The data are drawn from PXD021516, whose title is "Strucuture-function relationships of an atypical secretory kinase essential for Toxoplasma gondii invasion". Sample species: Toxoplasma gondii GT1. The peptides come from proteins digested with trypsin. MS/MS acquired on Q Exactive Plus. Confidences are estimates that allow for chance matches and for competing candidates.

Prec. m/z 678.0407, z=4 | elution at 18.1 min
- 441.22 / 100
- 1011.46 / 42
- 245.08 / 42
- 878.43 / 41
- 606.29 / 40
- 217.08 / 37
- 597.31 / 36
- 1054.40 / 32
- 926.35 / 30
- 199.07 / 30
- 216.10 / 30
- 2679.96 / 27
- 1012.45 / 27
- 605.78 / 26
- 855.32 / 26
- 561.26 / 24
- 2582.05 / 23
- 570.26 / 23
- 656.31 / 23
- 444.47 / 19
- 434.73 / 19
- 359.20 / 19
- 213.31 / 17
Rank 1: DEAASHEDAQSQETAQGDNQGVHER
Estimated probability: 0.90
Other contenders: none in contention
Chemical formula: C105H161N37O48 | Precursor error: +1.6 ppm | Bonds covered: 10 of 24 | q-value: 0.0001 | Source protein: Serine aminopeptidase S33 domain-containing protein (TGGT1_286580, S7UP07) | Position in protein: 656-680 | Species: Toxoplasma gondii | Precursor neutral mass: 2708.134 Da
Peaks accounted for:
441.22,y3
1011.46,y9
245.08,b2
217.08,a2
597.31,y5
1054.40,b10
926.35,b9
216.10,internal QS
605.78,y11^2
855.32,b8
561.26,y10-18^2
570.26,y10^2
656.31,y12^2